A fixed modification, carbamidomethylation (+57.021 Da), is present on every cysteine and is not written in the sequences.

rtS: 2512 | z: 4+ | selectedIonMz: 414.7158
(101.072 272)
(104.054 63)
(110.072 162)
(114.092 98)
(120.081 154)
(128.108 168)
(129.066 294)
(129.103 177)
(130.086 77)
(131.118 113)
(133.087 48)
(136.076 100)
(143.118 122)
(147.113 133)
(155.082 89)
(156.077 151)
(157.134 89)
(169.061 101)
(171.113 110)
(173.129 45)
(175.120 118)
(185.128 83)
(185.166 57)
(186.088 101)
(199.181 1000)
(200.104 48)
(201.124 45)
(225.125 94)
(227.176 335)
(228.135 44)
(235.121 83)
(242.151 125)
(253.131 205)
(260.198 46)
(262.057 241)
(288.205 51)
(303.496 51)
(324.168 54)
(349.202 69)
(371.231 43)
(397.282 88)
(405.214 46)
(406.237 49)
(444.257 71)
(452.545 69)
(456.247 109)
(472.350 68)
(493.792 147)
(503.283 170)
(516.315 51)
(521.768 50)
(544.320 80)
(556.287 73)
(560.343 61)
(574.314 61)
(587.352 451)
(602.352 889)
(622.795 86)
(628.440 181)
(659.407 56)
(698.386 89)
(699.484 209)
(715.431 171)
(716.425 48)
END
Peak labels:
mz,ion
156.077,y(1)
253.131,y(2)
324.168,y(3)
574.314,y(5)
456.247,y(8)^2
521.768,y(9)^2
622.795,y(11)^2
227.176,b(2)
235.121,y(2)-H2O
199.181,a(2)
101.072,imm Q
104.054,imm M
110.072,imm H
Plausible peptides:
* LIGQSDMSHIHIAPH, probability 0.98
PTMs: none | Bond coverage: 8 of 14 | Observed mass: 1654.834 Da | Peptide ends: one end was not made by the enzyme | Stretches of unproven order: G3-Q4, S5-D6, S8-I10, H11-I12

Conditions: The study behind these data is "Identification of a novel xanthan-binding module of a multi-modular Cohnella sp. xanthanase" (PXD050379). The sample material stems from Cohnella sp. Experimental condition: strain: 56 VKM B-36720; genome: JAZDQE000000000; material: culture supernatant (secretome); extract: in-gel tryptic digest. Digestion of the proteins employed trypsin. Spectra from Q Exactive HF, fragmentation method HCD.